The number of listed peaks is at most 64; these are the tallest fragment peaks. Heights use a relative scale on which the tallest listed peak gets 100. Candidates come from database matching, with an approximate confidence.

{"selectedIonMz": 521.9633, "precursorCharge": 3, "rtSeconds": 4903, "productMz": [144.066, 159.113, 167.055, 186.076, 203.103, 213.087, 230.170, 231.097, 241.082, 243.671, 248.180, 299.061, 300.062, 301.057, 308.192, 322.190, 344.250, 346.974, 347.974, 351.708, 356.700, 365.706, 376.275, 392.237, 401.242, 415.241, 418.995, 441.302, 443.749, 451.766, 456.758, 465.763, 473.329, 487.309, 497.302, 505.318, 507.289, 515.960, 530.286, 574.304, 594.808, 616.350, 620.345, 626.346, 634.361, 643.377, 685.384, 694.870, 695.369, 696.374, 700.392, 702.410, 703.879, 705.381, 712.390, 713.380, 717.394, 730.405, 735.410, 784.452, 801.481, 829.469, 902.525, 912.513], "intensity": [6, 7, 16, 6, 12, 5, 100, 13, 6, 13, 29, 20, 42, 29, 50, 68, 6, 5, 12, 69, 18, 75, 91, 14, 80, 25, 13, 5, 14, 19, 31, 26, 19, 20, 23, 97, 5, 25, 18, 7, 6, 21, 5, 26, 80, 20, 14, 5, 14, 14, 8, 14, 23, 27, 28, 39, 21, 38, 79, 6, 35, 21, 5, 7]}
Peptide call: (+229.16)-RGAESVTEEK(+229.16), 99%
Precursor mass error: +0.7 ppm
Explained intensity: 64%
Bond coverage: 6 of 9
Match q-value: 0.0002
Observed mass: 1562.868 Da
Order not fixed by the main ion series: R1-E4
Peak identities: int(TE-CO) = 203.103; int(TE-H2O) = 213.087; tag ion = 230.170; int(TE) = 231.097; b4++ = 322.190; b5-H2O++ = 356.700; b5++ = 365.706; y1 = 376.275; b6++ = 415.241; b7-H2O++ = 456.758; b7++ = 465.763; y2-H2O = 487.309; b3-NH3 = 497.302; y2 = 505.318; precursor-H2O+++ = 515.960; b8++ = 530.286; b9++ = 594.808; y3-H2O = 616.350; b4-NH3 = 626.346; y3 = 634.361; b4 = 643.377; a5 = 702.410; b5-H2O = 712.390; b5-NH3 = 713.380; y4-H2O = 717.394; b5 = 730.405; y4 = 735.410; a6 = 801.481; b6 = 829.469; b7-H2O = 912.513

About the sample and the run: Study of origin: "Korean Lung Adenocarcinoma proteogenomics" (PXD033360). The sample originates from Homo sapiens. Enzyme: trypsin. Spectra were acquired by HCD fragmentation; the instrument was Q Exactive.